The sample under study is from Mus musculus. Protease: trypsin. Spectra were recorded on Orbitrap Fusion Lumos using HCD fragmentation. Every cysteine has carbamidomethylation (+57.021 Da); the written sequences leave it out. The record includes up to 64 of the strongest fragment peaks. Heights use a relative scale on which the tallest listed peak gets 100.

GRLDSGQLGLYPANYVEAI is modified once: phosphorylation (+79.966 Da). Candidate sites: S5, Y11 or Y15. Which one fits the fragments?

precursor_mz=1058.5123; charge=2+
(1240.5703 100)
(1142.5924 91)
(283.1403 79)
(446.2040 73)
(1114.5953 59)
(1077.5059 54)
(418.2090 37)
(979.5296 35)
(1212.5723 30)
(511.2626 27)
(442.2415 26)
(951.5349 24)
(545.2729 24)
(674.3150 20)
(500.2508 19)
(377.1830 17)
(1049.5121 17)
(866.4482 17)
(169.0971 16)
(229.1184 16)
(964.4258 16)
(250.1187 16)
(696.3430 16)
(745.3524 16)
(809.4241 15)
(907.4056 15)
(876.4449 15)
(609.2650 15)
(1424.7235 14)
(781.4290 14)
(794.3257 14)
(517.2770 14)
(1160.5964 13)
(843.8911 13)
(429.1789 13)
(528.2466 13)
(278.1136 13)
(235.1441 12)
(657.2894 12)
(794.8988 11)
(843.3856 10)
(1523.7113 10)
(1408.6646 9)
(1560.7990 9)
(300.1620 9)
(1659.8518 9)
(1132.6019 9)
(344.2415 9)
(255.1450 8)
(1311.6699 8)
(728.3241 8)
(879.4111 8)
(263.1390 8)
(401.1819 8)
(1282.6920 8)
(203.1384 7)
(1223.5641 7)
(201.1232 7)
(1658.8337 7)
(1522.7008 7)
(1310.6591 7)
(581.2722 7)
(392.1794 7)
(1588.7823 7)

There is a fit between b8 at 907.4056, b9 at 964.4258 and b10 at 1077.5059 and S5, and none between b8 at 907.4056, b9 at 964.4258 and b10 at 1077.5059 and Y11. ion(s): b9 at 964.4258, b10 at 1077.5059 and b11 at 1240.5703 | fits: S5 | does not fit: Y15. S5 is the site: GRLDS(ph)GQLGLYPANYVEAI.

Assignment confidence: confident
Assigned peaks: 203.1384 -> y2, 876.4449 -> y8, 442.2415 -> b4, 794.3257 -> b7, 907.4056 -> b8, 964.4258 -> b9, 1077.5059 -> b10, 1240.5703 -> b11, 1408.6646 -> b13, 1522.7008 -> b14, 843.3856 -> b15++, 511.2626 -> b5-H3PO4, 696.3430 -> b7-H3PO4, 809.4241 -> b8-H3PO4, 866.4482 -> b9-H3PO4, 979.5296 -> b10-H3PO4, 1142.5924 -> b11-H3PO4, 1424.7235 -> b14-H3PO4, 879.4111 -> a8, 1212.5723 -> a11, 1049.5121 -> prec-H2O++, 169.0971 -> internal PA, 201.1232 -> internal LD-CO, 229.1184 -> internal LD, 235.1441 -> internal YV-CO, 250.1187 -> internal NY-CO, 263.1390 -> internal YV, 278.1136 -> internal NY, 283.1403 -> internal PAN, 377.1830 -> internal NYV, 392.1794 -> internal YVE, 446.2040 -> internal YPAN, 545.2729 -> internal PANYV, 674.3150 -> internal PANYVE, 843.8911 -> b15++ isotope, 1523.7113 -> b14 isotope